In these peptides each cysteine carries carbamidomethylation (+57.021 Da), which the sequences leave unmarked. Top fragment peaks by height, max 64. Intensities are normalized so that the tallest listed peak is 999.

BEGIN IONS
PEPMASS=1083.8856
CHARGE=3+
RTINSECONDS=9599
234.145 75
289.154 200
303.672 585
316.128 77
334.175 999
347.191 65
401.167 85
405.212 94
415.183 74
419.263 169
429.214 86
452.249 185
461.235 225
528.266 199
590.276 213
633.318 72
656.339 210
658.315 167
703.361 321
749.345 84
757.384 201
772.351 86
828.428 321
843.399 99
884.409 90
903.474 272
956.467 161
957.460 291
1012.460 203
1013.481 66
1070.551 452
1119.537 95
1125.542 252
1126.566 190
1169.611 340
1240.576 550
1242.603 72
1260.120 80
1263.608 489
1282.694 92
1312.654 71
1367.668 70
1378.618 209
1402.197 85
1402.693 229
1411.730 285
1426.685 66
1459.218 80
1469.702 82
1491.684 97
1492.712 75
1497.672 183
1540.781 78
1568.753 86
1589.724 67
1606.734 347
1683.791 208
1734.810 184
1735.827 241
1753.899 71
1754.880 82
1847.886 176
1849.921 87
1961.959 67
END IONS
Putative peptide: YGLIADVELWEILKDLDGSTDSILENAEK (confidence 90%)
Modified residues: none; Calculated monoisotopic mass: 3248.6340 Da; Mass error: +0.3 ppm; Intensity explained: 38%; Bonds covered: 13 of 28; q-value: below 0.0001; Source protein: 3-dehydroquinate synthase (aroB, Q8DUW2); Species: Streptococcus mutans; Precursor neutral mass: 3248.635 Da; Order taken from the database: Y1-L3, A5-D6, V7-L13, D15-L16, G18-S19, T20-D21, S22-I23, A27-K29
Explained peaks: 347.191: y3 | 461.235: y4 | 590.276: y5 | 703.361: y6 | 903.474: y8 | 452.249: y8(2+) | 1119.537: y10 | 1263.608: y12 | 1378.618: y13 | 1606.734: y15 | 1734.810: y16 | 1402.197: y25(2+) | 334.175: b3 | 633.318: b6 | 1589.724: y15-NH3 | 401.167: int(DLDG) | 415.183: int(ADVE) | 429.214: int(ELW) | 1402.693: y25(2+) M+1 | 1735.827: y16 M+1
Further peaks fit a co-eluting peptide: VSAERDPEQIDWAADGVEIVLEATGFFASK, 3+, precursor 1084.20. Ions: 234.145: y2 | 656.339: y6 | 658.315: b6 | 757.384: y7 | 884.409: b8 | 957.460: y9 | 1012.460: b9 | 1070.551: y10 | 1125.542: b10 | 1169.611: y11 | 1240.576: b11 | 1282.694: y12 | 1753.899: y17

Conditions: The biological material was derived from Streptococcus mutans serotype C. Experimental condition: material: cytoplasmic membrane; medium: Terleckyj defined medium; genotype: wild type. Proteins were subjected to digestion with trypsin. Spectra from Q Exactive HF.